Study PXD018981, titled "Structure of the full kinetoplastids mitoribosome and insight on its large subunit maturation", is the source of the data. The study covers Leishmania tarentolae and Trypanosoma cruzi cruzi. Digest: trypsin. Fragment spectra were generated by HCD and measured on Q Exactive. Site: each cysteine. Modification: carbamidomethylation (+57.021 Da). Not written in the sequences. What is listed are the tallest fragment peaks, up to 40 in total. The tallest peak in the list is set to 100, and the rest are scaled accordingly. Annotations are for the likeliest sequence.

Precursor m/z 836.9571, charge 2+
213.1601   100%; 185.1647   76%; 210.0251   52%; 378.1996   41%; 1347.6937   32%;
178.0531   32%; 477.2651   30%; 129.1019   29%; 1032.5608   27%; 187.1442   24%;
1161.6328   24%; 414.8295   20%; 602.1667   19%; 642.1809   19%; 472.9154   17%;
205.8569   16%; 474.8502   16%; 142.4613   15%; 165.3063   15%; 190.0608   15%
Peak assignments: 129.10: y1-H2O, 185.16: a2, 213.16: b2, 378.20: y4, 477.27: y5, 1032.56: y11, 1161.63: y12, 1347.69: y14
Best hit: VLLDAESNGLAIVSSGK (0.90)
Modified residues: none; Formula: C72H125N19O26; Precursor error: -2.8 ppm; Explained intensity: 58%; From protein: Major vault protein (LtaPh_3618500, A0A640KVT9); Position in protein: 729-745; Organism: Leishmania tarentolae; Precursor neutral mass: 1671.900 Da